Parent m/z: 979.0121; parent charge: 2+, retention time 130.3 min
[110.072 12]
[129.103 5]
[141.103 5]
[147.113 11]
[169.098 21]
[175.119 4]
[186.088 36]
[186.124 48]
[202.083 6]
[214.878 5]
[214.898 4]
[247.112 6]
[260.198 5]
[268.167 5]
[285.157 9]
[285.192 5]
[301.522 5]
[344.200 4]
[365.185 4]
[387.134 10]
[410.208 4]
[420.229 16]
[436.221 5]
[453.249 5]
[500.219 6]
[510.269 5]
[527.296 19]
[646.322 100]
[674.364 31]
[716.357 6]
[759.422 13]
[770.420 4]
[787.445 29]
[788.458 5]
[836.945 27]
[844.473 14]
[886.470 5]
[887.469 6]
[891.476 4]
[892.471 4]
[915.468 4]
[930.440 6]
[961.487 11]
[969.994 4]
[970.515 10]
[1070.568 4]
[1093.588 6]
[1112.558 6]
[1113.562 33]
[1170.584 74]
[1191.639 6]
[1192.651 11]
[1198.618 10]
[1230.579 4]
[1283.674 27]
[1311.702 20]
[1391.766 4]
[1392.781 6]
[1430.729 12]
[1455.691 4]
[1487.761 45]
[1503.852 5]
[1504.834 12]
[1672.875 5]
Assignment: ANVK(cam)GFLGPEQLPEC(cam)LK 0.90
Mods: carbamidomethylation on K4 and carbamidomethylation on C15
Formula: C87H141N23O26S
Calculated monoisotopic mass: 1956.0139 Da
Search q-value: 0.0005
Protein: Malate dehydrogenase (MDH2, E1BVT3)
Order taken from the database: A1-N2, P9-E10, P13-E14
Peak assignments: 147.113 y1 +K; 260.198 y2 +L; 420.229 y3 +C(cam); 646.322 y5 +PE; 887.469 y7 +QL; 1113.562 y9 +PE; 1170.584 y10 +G; 1283.674 y11 +L; 1430.729 y12 +F; 1487.761 y13 +G; 1672.875 y14 +K(cam); 836.945 y14++; 886.470 y15++ +V; 186.088 b2 +AN; 285.157 b3 +V; 527.296 b5 +K(cam)G; 674.364 b6 +F; 787.445 b7 +L; 844.473 b8 +G; 1070.568 b10 +PE; 1198.618 b11 +Q; 1311.702 b12 +L; 129.103 y1-H2O; 453.249 b4-NH3; 510.269 b5-NH3; 770.420 b7-NH3; 970.515 precursor-NH3++; 268.167 internal LGP; 285.192 internal VK(cam); 387.134 internal PEC(cam); 500.219 internal LPEC(cam)

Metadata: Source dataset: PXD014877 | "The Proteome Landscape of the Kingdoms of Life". Recorded for this sample: organism: Gallus gallus; fraction: high-pH fraction 7. Proteins were digested with trypsin. Mass spectrometer: Q Exactive. Fragmentation method: HCD.